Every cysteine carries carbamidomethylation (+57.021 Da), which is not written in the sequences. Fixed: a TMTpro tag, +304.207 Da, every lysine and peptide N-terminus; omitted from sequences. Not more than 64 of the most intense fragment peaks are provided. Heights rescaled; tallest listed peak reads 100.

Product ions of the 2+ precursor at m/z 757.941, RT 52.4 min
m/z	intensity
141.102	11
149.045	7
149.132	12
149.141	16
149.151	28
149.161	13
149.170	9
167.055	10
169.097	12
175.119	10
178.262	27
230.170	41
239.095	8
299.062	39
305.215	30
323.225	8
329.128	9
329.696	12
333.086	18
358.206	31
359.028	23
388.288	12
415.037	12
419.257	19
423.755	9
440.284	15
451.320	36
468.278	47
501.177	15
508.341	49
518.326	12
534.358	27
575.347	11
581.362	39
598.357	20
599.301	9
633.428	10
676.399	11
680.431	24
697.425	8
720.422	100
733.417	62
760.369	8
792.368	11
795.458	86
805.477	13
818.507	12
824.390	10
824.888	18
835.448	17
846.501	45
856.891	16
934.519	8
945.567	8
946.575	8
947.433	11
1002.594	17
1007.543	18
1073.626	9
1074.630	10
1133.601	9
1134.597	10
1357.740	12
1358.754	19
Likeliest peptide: YLVDPDGK (99%)
Formula: C57[13C]14H113N11[15N]4O20; Explained intensity: 36%; Bond coverage: 6 of 7; From protein: Glutathione peroxidase 7 (Gpx7, Q99LJ6); Protein positions: 146-153; Species: Mus musculus; Precursor neutral mass: 1513.867 Da
Fragment annotation: intact tag = 305.215; a1 = 440.284; y1 = 451.320; b1 = 468.278; y2 = 508.341; b2 = 581.362; b3 = 680.431; y4 = 720.422; b4 = 795.458; y5 = 835.448; y6 = 934.519; b6 = 1007.543

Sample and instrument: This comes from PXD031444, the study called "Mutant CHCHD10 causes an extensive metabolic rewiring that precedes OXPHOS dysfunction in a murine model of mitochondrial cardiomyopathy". Source species: Mus musculus. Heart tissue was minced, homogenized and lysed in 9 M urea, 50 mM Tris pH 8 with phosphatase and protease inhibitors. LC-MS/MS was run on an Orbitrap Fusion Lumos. The sample: material: heart. Digestion: trypsin. For these measurements the instrument was Orbitrap Fusion Lumos and fragmentation was done by HCD.